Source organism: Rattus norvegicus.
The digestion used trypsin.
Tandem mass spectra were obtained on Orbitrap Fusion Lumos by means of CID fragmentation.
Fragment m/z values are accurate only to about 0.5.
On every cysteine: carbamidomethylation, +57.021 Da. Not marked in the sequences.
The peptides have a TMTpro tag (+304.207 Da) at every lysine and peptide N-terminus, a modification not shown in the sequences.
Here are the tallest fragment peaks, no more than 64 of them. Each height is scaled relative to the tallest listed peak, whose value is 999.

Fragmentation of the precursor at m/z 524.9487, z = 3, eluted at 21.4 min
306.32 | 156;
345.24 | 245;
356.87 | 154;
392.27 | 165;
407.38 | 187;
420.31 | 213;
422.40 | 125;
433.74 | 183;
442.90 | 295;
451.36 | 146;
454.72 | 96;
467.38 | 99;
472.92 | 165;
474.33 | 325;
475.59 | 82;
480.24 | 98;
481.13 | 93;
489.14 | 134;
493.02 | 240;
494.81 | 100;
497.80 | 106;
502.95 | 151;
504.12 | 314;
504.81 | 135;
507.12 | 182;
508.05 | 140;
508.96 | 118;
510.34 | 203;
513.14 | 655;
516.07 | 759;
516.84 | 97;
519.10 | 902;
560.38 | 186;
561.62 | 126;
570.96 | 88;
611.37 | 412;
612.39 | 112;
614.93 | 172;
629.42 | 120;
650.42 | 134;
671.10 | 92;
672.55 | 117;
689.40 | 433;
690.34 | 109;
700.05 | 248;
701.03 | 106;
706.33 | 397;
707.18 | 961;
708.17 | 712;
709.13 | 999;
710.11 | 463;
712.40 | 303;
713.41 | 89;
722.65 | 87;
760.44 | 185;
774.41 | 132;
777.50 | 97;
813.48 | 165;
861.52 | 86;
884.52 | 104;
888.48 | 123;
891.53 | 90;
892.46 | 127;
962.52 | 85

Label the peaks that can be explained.
306.32  y5++
345.24  y3+
356.87  y6++
392.27  b1+
407.38  y7++
442.90  y8++
474.33  y4+
519.10  prec-H2O+++
560.38  b3+
611.37  y5+
612.39  y5+ M+1
614.93  b9++
650.42  b10++
689.40  b4+
690.34  b4+ M+1
700.05  b11++
712.40  y6+
713.41  y6+ M+1
760.44  b5+
813.48  y7+
861.52  b6+
884.52  y8+
962.52  b7+

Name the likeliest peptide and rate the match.
SPAEATTHEAVR (prob. 0.99)

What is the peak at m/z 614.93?
Ion b9++ is the peak at m/z 614.93: the first 9 residues (SPAEATTHE), charge 2+.

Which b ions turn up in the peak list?
b1, b3, b4, b5, b6, b7, b9, b10 and b11.